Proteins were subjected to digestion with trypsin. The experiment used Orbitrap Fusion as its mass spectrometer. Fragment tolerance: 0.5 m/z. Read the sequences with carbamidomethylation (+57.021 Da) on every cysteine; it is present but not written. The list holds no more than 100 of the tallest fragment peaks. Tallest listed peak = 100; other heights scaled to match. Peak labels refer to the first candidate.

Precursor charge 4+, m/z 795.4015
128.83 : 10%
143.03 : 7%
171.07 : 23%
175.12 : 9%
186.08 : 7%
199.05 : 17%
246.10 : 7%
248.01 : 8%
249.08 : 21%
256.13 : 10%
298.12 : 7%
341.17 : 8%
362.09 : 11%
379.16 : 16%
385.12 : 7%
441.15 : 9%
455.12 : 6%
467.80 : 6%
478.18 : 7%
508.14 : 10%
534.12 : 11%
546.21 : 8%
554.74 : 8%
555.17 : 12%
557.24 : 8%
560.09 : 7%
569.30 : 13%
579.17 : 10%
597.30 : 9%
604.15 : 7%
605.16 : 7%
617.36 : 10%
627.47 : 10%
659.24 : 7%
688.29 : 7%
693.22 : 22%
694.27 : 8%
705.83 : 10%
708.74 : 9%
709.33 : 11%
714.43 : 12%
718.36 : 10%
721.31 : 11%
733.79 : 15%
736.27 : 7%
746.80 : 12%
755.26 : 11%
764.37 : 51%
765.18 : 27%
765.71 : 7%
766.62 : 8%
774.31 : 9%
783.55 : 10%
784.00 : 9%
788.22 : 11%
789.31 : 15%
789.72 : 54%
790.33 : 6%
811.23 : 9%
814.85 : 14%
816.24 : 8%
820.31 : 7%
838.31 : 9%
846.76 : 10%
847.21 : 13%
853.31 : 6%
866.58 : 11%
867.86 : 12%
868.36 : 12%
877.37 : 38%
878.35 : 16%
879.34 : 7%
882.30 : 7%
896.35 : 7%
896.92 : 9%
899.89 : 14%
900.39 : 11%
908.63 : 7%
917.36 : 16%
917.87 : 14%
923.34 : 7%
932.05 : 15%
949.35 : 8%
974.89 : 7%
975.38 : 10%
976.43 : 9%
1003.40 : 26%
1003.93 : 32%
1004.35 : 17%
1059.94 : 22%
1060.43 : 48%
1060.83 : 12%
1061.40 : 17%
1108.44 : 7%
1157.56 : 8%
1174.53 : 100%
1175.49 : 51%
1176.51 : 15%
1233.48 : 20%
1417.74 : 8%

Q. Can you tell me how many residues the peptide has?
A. 31 residues long.

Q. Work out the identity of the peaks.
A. 175.12 -> y1, 379.16 -> y3, 508.14 -> y4, 579.17 -> y5, 693.22 -> y6, 764.37 -> y7, 877.37 -> y8, 976.43 -> y9, 1174.53 -> y11, 846.76 -> y16^2, 896.92 -> y17^2, 932.05 -> y18^2, 975.38 -> y28^3, 199.05 -> b2, 256.13 -> b3, 597.30 -> b6, 755.26 -> b8, 1003.40 -> b20^2, 362.09 -> y3-17, 1060.43 -> y10-17, 1157.56 -> y11-17, 171.07 -> a2, 341.17 -> a4, 569.30 -> a6, 694.27 -> y6 13C, 765.18 -> y7 13C, 878.35 -> y8 13C, 1175.49 -> y11 13C

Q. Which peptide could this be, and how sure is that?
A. VVGIDLGTTNSCVAVM[Oxidation]EGGKPTVIANAEGFR
How sure: 99%

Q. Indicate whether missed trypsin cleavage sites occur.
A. No.

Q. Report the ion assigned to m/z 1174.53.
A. The peak at m/z 1174.53 is y11: the last 11 residues (PTVIANAEGFR), charge 1+.

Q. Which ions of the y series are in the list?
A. y1, y3, y4, y5, y6, y7, y8, y9, y11, y16, y17, y18 and y28.

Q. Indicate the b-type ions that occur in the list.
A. b2, b3, b6, b8 and b20.